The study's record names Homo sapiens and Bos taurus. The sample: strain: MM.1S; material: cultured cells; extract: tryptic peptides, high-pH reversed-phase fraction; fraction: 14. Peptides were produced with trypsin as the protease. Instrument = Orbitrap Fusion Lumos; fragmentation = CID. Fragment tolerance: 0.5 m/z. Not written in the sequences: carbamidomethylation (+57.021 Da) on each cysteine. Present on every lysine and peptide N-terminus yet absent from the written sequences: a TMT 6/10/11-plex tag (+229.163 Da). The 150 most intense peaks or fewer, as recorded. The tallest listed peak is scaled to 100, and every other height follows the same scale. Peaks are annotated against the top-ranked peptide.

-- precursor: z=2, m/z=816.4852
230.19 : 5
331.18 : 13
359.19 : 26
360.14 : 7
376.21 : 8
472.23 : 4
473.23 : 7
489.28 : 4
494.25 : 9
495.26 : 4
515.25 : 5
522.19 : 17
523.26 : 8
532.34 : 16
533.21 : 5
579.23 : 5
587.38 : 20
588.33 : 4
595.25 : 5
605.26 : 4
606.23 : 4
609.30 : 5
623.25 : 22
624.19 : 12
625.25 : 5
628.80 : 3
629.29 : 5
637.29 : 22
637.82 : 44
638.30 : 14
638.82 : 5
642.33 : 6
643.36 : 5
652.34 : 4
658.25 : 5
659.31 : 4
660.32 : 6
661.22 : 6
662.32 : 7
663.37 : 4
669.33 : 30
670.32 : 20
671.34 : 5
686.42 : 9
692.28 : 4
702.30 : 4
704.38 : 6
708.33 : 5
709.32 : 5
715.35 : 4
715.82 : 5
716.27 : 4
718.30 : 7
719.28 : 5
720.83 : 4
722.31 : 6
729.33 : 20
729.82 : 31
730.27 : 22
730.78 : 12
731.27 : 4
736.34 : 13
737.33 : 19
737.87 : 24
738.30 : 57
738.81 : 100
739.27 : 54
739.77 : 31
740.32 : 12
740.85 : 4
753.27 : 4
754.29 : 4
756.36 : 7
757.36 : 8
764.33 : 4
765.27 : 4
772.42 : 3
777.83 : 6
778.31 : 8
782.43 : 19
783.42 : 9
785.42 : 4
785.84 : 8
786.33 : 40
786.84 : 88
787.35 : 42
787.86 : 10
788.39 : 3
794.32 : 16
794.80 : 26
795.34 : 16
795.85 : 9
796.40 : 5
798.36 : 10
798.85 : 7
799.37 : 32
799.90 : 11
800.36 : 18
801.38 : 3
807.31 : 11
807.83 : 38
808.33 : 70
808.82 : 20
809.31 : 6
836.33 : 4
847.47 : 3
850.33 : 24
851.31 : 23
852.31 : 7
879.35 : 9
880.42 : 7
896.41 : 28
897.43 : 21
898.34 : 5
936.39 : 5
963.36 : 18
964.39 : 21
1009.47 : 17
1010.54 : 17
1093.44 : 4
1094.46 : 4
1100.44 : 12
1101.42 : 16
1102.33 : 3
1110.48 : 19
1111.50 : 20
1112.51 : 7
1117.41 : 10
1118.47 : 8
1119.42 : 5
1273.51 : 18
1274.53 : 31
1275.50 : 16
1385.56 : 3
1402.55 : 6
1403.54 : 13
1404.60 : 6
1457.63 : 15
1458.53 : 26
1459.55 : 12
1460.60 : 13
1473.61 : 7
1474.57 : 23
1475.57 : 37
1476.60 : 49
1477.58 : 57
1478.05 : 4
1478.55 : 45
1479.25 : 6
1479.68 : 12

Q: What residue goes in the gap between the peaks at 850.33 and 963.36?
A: A gap of 113.03 fits leucine or isoleucine (L/I), residue mass 113.08.

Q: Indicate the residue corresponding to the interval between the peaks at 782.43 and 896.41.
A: Peak-to-peak difference 113.98; matches asparagine (N), residue mass 114.04.

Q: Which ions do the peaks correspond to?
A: 532.34 = y2 +KR, 669.33 = y3 +H, 782.43 = y4 +I, 896.41 = y5 +N, 1009.47 = y6 +I, 1110.48 = y7 +T, 1273.51 = y8 +Y, 637.82 = y8(2+), 359.19 = b1 +E, 522.19 = b2 +Y, 623.25 = b3 +T, 736.34 = b4 +I, 850.33 = b5 +N, 963.36 = b6 +I, 1100.44 = b7 +H, 1457.63 = b8 +K, 515.25 = y2-17, 652.34 = y3-17, 879.35 = y5-17, 605.26 = b3-18, 718.30 = b4-18, 331.18 = a1, 494.25 = a2, 595.25 = a3, 807.83 = precursor-18(2+), 808.33 = precursor-17(2+), 360.14 = b1 13C, 523.26 = b2 13C, 533.21 = y2 13C, 783.42 = y4 13C, 897.43 = y5 13C

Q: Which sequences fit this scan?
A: EYTINIHKR
Estimated probability: 0.99
Lower-ranked matches: none found

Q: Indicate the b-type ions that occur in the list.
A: b1, b2, b3, b4, b5, b6, b7 and b8.

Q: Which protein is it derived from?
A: Large ribosomal subunit protein eL31 (RPL31, P62899, Homo sapiens), residues 24 to 32; it is shared, with other genes numbering 2.

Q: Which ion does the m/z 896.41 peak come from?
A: m/z 896.41 is due to y5, that is, the last 5 residues (NIHKR), charge 1+.

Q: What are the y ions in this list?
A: y2, y3, y4, y5, y6, y7 and y8.